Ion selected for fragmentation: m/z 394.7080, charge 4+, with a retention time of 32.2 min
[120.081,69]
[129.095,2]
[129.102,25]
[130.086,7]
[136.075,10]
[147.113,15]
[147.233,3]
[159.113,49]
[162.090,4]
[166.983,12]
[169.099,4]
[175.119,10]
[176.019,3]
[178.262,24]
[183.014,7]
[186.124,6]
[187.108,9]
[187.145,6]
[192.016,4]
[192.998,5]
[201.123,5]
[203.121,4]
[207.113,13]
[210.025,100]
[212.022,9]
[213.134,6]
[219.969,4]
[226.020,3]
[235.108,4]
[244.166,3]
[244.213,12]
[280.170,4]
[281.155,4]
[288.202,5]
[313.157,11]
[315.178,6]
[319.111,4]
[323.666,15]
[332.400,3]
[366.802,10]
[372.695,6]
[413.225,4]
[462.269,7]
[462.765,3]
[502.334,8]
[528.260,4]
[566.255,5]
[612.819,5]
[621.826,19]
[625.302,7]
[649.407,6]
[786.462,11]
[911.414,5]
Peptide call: FSVSTMHHFGLGKK
Match probability: 99%
PTMs: none
Error: +0.1 ppm
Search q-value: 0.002
Species: Mus musculus
Peak labels:
120.08 immonium F
129.10 y1-H2O
130.09 y1-NH3
147.11 y1
207.11 a2
235.11 b2
462.27 y8++
502.33 y5
566.26 b10++
612.82 y11-H2O++
621.83 y11++
649.41 y6
786.46 y7

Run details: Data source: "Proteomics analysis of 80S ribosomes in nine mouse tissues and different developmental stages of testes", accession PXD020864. The sample was prepared from Mus musculus. Experimental condition: material: liver; time: adult; extract: 80S ribosome (monosome) proteins. Proteolysis: trypsin. The peptide ions were fragmented by HCD; the mass spectrometer was Orbitrap Fusion Lumos.